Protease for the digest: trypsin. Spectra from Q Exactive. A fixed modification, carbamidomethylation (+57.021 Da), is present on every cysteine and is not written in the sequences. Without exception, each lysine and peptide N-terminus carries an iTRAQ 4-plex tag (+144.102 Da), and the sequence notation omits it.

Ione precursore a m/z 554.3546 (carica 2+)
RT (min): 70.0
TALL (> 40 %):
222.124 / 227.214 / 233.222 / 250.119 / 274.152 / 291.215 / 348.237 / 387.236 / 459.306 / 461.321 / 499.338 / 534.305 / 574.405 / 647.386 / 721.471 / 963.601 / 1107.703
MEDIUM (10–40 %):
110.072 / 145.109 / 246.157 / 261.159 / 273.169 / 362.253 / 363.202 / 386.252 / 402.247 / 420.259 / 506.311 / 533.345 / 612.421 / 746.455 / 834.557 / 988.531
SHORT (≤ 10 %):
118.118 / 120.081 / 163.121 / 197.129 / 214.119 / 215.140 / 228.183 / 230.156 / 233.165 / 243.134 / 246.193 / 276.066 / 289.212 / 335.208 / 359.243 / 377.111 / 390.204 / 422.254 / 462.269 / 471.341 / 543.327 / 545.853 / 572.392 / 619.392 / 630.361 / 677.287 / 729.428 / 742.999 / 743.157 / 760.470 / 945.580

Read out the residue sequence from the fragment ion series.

At charge 2+, a precursor m/z of 554.3546 gives a neutral mass of 1106.695 Da.

y-ion series, C-terminus onward, starting at 19.018 (water plus a proton):
y1 291.215: +272.197 = K(+144.10)
y2 348.237: +57.022 = G
y3 461.321: +113.084 = L/I
y4 574.405: +113.084 = L/I
y5 721.471: +147.066 = F
y6 834.557: +113.086 = L/I
End of the y ladder to MH+: 273.14 = E with the terminal +144.10

The b ladder begins at 1.007 (a proton) and is read from the N-terminus:
b1 274.152: +273.145 = E with the terminal +144.10
b2 387.236: +113.084 = L/I
b3 534.305: +147.069 = F
b4 647.386: +113.081 = L/I
b5 760.470: +113.084 = L/I
The gap from the last b ion to the whole peptide (MH+, less water) is 329.22, which corresponds to perhaps G + K(+144.10) (order unknown)

The peptide matched here is ELFLLGK; its mass is calculated as 1106.694 Da. Telling L from I takes more than these masses.

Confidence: 99%
Fragment assignments: 291.215 [y1] | 348.237 [y2] | 461.321 [y3] | 574.405 [y4] | 721.471 [y5] | 834.557 [y6] | 274.152 [b1] | 387.236 [b2] | 534.305 [b3] | 647.386 [b4] | 760.470 [b5] | 246.157 [a1] | 359.243 [a2] | 506.311 [a3] | 619.392 [a4] | 1107.703 [prec] | 233.165 [internal LF-CO] | 261.159 [internal LF] | 120.081 [immonium F] | 145.109 [whole tag]
Probable second peptide in the scan: QLILTCDVLPAK (3+), giving 362.253 [y2] | 386.252 [b2] | 459.306 [y3] | 499.338 [b3] | 572.392 [y4] | 612.421 [b4] | 988.531 [b7]